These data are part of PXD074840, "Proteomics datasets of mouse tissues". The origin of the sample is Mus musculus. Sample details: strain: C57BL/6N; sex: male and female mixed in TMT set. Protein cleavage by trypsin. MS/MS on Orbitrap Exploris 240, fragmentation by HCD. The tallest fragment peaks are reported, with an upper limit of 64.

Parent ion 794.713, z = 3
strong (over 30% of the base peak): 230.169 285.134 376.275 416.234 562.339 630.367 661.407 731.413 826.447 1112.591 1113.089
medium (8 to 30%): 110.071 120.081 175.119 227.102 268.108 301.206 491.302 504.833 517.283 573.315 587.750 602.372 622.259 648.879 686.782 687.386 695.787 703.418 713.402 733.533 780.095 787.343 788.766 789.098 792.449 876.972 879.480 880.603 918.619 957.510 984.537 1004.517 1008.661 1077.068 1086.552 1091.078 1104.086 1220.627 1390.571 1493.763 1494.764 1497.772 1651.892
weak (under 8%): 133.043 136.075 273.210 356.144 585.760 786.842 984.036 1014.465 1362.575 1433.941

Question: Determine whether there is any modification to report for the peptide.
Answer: Yes, this peptide has carbamidomethylation on C9 and a TMT 6/10/11-plex tag on K18.

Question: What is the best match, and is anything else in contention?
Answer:
  FHTVRDEEC[+57.0215]SELSMVADK[+229.1629], almost certain, 99%

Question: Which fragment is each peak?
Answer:
m/z 110.071: imm(H)
m/z 120.081: imm(F)
m/z 133.043: imm(C(cam))
m/z 230.169: tag ion
m/z 285.134: b2
m/z 376.275: y1
m/z 491.302: y2
m/z 562.339: y3
m/z 587.750: b9++
m/z 622.259: b10-H2O++
m/z 661.407: y4
m/z 686.782: b11-H2O++
m/z 695.787: b11++
m/z 786.842: b13-H2O++
m/z 787.343: b13-H2O++ isotope
m/z 792.449: y5
m/z 879.480: y6
m/z 1014.465: b8
m/z 1362.575: a11
m/z 1390.571: b11

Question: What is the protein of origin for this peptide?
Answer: Major urinary protein 11 (Mup11, P04938), residues 75 to 92; the same sequence is also encoded elsewhere (other genes: 10).

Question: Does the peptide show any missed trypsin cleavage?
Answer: The count is 1, after R5.

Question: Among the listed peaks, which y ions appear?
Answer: y1, y2, y3, y4, y5 and y6.